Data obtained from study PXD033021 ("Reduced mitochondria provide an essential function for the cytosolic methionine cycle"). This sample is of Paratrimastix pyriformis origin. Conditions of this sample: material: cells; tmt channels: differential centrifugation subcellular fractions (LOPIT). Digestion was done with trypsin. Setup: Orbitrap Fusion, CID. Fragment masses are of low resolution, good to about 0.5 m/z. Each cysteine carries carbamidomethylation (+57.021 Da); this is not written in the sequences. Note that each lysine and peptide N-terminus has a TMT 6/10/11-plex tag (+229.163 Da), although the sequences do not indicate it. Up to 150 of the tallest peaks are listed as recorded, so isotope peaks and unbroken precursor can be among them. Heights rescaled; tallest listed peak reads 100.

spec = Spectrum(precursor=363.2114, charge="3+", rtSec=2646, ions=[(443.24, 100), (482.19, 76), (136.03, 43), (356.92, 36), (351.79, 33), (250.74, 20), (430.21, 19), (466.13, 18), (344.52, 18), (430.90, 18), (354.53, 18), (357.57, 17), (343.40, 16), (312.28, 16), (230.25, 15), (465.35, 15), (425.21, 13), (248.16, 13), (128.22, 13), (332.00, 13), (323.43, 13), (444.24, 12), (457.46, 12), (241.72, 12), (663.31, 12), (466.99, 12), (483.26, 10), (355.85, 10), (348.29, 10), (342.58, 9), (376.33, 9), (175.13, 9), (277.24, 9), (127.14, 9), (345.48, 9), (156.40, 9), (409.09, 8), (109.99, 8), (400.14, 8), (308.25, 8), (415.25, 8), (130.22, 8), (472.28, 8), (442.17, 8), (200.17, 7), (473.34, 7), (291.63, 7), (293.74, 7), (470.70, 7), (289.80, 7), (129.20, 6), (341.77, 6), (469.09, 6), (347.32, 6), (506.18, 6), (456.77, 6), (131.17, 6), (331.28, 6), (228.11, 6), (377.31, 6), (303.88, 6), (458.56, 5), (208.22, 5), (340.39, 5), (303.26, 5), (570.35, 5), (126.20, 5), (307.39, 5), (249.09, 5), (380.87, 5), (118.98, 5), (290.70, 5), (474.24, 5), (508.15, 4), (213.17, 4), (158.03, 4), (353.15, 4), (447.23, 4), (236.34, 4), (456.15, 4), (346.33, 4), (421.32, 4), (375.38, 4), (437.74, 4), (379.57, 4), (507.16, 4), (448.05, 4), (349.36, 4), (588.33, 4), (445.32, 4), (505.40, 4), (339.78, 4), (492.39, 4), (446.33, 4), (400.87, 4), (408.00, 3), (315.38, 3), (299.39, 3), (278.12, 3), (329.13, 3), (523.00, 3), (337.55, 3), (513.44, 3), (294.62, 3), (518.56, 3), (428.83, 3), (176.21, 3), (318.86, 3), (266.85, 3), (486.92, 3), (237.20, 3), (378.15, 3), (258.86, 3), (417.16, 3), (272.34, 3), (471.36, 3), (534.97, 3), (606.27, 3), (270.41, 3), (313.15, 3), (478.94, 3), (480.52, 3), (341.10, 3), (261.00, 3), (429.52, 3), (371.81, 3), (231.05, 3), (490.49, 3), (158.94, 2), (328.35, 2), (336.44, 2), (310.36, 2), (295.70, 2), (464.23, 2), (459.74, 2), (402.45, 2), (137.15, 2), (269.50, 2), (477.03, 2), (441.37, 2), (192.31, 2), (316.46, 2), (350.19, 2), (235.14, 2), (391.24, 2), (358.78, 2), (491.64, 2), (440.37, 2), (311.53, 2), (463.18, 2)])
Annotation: 175.13 y1 +R, 312.28 y2 +H, 425.21 y3 +L, 482.19 y4 +G, 241.72 y4++, 443.24 b2 +NV, 606.27 b3 +Y, 663.31 b4 +G, 457.46 b6++ +LH, 323.43 y5++ or b4-H2O++, 109.99 Imm-H, 136.03 Imm-Y, 444.24 b2 isotope, 483.26 y4 isotope
Top candidate: NVYGLHR
Probability: 0.99
Formula: C46[13C]4H79N14[15N]O12; Theoretical neutral mass: 1086.6137 Da; Mass error: -1.2 ppm; Backbone bonds with an ion: 5 of 6; Residues whose order the peaks leave open: N1-V2